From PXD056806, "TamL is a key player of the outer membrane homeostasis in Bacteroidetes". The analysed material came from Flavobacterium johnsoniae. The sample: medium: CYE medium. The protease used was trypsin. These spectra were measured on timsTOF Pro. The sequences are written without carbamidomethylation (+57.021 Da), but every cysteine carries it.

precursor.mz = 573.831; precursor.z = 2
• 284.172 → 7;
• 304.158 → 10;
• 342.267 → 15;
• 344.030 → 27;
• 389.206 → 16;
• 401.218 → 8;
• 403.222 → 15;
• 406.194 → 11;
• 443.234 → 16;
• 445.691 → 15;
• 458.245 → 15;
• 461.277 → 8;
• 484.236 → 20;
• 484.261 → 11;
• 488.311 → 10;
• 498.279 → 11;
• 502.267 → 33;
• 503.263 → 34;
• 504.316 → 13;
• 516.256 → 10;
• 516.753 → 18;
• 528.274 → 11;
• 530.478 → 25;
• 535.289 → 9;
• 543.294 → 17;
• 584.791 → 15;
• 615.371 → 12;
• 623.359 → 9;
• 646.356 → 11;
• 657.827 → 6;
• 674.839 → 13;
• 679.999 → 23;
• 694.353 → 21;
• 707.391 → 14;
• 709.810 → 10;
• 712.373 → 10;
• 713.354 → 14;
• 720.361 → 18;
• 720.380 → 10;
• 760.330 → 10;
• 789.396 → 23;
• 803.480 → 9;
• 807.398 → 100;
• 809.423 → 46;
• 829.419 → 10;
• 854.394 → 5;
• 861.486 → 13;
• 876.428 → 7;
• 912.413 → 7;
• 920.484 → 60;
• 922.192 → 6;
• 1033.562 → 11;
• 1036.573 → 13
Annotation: 304.158 y2, 401.218 y3, 461.277 int(LLSF), 484.261 y4-H2O, 502.267 y4, 720.361 y6, 789.396 y7-H2O, 807.398 y7, 920.484 y8, 1033.562 y9
Rank 1: ILLSFATPER
Probability: 0.99
Chemical formula: C53H87N13O15
Intensity explained: 32%
Cleavages seen: 7 of 9
Neutral mass: 1145.647 Da
Order not fixed by the main ion series: F5-A6, E9-R10